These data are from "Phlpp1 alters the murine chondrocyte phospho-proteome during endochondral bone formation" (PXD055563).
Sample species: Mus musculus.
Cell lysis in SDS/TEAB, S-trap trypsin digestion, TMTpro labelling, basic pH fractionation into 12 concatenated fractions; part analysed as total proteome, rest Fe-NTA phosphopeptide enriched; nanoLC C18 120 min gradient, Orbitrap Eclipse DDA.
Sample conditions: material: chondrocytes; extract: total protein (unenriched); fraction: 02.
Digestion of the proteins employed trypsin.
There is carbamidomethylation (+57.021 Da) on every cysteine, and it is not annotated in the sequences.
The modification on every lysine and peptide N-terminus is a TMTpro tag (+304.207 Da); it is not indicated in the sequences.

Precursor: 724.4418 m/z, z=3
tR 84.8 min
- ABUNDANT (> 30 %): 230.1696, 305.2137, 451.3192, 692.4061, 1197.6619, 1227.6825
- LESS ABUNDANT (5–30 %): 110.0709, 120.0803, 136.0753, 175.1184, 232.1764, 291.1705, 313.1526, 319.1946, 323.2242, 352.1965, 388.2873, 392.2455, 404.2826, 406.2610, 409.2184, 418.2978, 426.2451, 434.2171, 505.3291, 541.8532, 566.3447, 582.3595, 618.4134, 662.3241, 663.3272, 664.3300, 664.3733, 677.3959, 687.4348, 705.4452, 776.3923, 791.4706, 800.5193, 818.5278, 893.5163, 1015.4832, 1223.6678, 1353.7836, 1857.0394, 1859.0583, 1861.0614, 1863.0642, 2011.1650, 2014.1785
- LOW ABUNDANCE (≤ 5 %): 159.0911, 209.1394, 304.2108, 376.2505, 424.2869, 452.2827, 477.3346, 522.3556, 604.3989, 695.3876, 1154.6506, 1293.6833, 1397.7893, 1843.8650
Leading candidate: SLLSLPEKEDK
ID confidence: 99%
Molecular formula: C79[13C]21H170N16[15N]6O29; Precursor error: +0.2 ppm; Share of listed intensity explained: 24%; Cleavages seen: 8 of 10; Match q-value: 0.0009; Protein match: Cell division cycle and apoptosis regulator protein 1 (Ccar1, Q8CH18); Position in protein: 786-796; Species: Mus musculus; Order taken from the database: P6-K8
Peak identities: 451.3192: y1, 305.2137: whole tag, 505.3291: b2, 705.4452: b4, 392.2455: b1, 618.4134: b3, 687.4348: b4-H2O, 1353.7836: y6, 800.5193: b5-H2O, 818.5278: b5, 677.3959: y6²⁺, 566.3447: y2, 477.3346: a2, 695.3876: y3